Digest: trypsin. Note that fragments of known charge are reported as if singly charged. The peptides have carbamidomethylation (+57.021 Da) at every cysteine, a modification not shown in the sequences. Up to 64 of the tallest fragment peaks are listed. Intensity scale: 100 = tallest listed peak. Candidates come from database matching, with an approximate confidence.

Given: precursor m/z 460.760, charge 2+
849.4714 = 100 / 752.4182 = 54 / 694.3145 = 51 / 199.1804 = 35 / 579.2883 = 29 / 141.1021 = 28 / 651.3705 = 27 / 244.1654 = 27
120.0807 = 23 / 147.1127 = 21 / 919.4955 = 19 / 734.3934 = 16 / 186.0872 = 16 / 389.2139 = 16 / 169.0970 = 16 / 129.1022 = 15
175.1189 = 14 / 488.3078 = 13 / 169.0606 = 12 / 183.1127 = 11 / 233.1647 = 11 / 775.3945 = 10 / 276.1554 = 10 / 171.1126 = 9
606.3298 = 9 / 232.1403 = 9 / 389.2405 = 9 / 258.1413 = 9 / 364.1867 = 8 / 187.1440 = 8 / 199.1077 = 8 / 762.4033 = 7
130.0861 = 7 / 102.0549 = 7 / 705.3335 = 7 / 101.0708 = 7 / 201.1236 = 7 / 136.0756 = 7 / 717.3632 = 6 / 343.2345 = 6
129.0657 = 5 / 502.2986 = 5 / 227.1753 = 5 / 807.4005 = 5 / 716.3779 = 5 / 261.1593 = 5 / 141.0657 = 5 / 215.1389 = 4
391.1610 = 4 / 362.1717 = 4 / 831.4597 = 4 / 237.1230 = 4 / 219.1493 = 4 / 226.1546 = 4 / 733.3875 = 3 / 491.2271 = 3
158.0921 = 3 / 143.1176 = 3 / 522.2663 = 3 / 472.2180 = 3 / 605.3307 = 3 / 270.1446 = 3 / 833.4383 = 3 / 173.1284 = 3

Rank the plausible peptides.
{"APTYVIEK": "99%"}

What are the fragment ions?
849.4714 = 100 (y7) / 752.4182 = 54 (y6) / 694.3145 = 51 (none) / 199.1804 = 35 (none) / 579.2883 = 29 (none) / 141.1021 = 28 (a2) / 651.3705 = 27 (y5) / 244.1654 = 27 (none)
120.0807 = 23 (none) / 147.1127 = 21 (y1) / 919.4955 = 19 (none) / 734.3934 = 16 (none) / 186.0872 = 16 (none) / 389.2139 = 16 (none) / 169.0970 = 16 (b2) / 129.1022 = 15 (y1-H2O)
175.1189 = 14 (none) / 488.3078 = 13 (y4) / 169.0606 = 12 (none) / 183.1127 = 11 (none) / 233.1647 = 11 (none) / 775.3945 = 10 (none) / 276.1554 = 10 (y2) / 171.1126 = 9 (none)
606.3298 = 9 (none) / 232.1403 = 9 (none) / 389.2405 = 9 (y3) / 258.1413 = 9 (y2-H2O) / 364.1867 = 8 (TYV internal) / 187.1440 = 8 (none) / 199.1077 = 8 (none) / 762.4033 = 7 (none)
130.0861 = 7 (y1-NH3) / 102.0549 = 7 (imm. E) / 705.3335 = 7 (none) / 101.0708 = 7 (none) / 201.1236 = 7 (none) / 136.0756 = 7 (imm. Y) / 717.3632 = 6 (none) / 343.2345 = 6 (none)
129.0657 = 5 (none) / 502.2986 = 5 (none) / 227.1753 = 5 (none) / 807.4005 = 5 (none) / 716.3779 = 5 (none) / 261.1593 = 5 (none) / 141.0657 = 5 (none) / 215.1389 = 4 (none)
391.1610 = 4 (none) / 362.1717 = 4 (PTY internal) / 831.4597 = 4 (y7-H2O) / 237.1230 = 4 (none) / 219.1493 = 4 (none) / 226.1546 = 4 (none) / 733.3875 = 3 (none) / 491.2271 = 3 (none)
158.0921 = 3 (none) / 143.1176 = 3 (none) / 522.2663 = 3 (none) / 472.2180 = 3 (none) / 605.3307 = 3 (none) / 270.1446 = 3 (b3) / 833.4383 = 3 (none) / 173.1284 = 3 (none)

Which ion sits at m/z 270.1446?
m/z 270.1446 corresponds to b3, i.e. the first 3 residues (APT), charge 1+.